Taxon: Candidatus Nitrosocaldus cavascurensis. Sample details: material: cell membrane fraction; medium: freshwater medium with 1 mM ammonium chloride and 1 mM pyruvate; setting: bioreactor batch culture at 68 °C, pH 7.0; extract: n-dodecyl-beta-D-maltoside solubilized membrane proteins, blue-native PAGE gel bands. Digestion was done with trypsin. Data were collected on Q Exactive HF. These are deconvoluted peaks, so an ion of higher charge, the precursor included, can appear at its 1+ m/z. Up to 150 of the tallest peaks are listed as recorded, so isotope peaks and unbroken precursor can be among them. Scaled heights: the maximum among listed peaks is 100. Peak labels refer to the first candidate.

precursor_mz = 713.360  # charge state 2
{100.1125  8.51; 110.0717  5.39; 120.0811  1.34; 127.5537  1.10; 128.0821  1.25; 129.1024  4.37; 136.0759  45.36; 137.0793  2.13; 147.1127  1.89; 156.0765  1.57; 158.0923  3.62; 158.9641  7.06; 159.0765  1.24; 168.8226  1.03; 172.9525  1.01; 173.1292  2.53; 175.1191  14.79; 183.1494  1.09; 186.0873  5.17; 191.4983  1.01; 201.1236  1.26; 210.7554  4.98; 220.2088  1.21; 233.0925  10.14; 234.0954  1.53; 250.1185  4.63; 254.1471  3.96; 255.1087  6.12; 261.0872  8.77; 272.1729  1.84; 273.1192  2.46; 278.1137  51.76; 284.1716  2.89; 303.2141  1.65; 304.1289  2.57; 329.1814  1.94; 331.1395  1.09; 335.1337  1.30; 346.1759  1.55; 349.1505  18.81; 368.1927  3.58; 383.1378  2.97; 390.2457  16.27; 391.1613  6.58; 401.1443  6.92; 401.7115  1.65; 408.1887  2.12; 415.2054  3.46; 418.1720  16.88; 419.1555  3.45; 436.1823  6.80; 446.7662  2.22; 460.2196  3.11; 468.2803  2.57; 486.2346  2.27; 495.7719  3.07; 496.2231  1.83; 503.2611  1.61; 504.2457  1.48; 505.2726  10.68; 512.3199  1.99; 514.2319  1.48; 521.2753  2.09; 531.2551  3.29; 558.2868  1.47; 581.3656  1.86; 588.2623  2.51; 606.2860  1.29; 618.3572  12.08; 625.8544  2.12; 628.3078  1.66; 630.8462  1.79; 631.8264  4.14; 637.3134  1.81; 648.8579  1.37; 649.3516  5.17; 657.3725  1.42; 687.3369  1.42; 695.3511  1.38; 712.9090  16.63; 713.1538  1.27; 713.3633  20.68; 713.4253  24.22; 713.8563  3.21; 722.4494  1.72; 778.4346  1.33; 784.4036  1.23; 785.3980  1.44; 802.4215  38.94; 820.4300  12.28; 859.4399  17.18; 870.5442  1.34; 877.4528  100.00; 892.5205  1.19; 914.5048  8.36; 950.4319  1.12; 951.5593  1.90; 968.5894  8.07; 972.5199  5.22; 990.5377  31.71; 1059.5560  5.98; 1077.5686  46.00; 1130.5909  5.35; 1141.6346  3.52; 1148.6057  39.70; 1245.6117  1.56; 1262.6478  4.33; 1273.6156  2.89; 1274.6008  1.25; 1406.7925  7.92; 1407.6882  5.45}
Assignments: 175.1191 y1 +R | 303.2141 y2 +K | 390.2457 y3 +S | 505.2726 y4 +D | 618.3572 y5 +I | 820.4300 y6 +W[+15.9949] | 877.4528 y7 +G | 990.5377 y8 +I | 495.7719 y8(2+) | 1077.5686 y9 +S | 1148.6057 y10 +A | 1262.6478 y11 +N | 631.8264 y11(2+) | 278.1137 b2 +YN | 349.1505 b3 +A | 436.1823 b4 +S | 606.2860 b6 +IG | 158.0923 y1-NH3 | 802.4215 y6-H2O | 401.7115 y6-H2O(2+) | 859.4399 y7-H2O | 972.5199 y8-H2O | 1059.5560 y9-H2O | 1130.5909 y10-H2O | 1245.6117 y11-NH3 | 261.0872 b2-NH3 | 331.1395 b3-H2O | 418.1720 b4-H2O | 419.1555 b4-NH3 | 531.2551 b5-H2O | 250.1185 a2 | 408.1887 a4 | 713.3633 precursor(2+) | 159.0765 internal AS | 173.1292 internal SI-CO | 186.0873 internal NA | 201.1236 internal SI | 255.1087 internal NAS-H2O | 273.1192 internal NAS | 329.1814 internal ASIG | 460.2196 internal SIGW[+15.9949] | 136.0759 imm Y | 137.0793 imm Y iso1
First choice: YNASIGW[+15.9949]IDSKR (strong, 90%)
Mods: oxidation on W7
Calculated mass: 1424.7048 Da
Bond coverage: 11 of 11
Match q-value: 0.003
Protein: Peptide/opine/nickel ABC uptake transporter, substrate-binding protein (NCAV_0776, A0A2K5AQR5)
Position in protein: 639-650
Taxon: Candidatus Nitrosocaldus
Precursor neutral mass: 1424.705 Da